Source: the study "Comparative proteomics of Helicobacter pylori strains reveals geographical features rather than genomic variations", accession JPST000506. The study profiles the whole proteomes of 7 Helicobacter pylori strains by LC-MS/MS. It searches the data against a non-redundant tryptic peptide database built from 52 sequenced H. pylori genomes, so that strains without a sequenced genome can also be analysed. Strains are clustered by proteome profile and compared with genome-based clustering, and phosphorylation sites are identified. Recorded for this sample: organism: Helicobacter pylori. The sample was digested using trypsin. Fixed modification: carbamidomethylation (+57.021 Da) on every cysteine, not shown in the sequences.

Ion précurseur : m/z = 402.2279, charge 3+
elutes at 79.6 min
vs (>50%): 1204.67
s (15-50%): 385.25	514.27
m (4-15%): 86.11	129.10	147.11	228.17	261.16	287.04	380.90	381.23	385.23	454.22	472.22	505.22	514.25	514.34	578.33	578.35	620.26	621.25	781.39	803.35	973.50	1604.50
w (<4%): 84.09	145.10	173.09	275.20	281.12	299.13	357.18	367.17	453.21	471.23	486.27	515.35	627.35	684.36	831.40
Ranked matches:
- VREELGM[Oxidation]VKK 90%
Mass error: -2.2 ppm
Intensity explained: 52%
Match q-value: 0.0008
Source protein: LPP20 lipoprotein (lpp20, P0A0V0)
Residues: 166-175
Species: Helicobacter pylori
Order not fixed by the main ion series: V1-E4
Peak annotations: 1204.67 -> p+; 514.27 -> b4+; 578.33 -> y5+; 514.34 -> y5-CH4SO+; 380.90 -> p-CH4SO+++; 129.10 -> y1-H2O+; 261.16 -> y4++; 275.20 -> y2+; 627.35 -> b5+; 831.40 -> b7+; 684.36 -> b6+; 486.27 -> a4+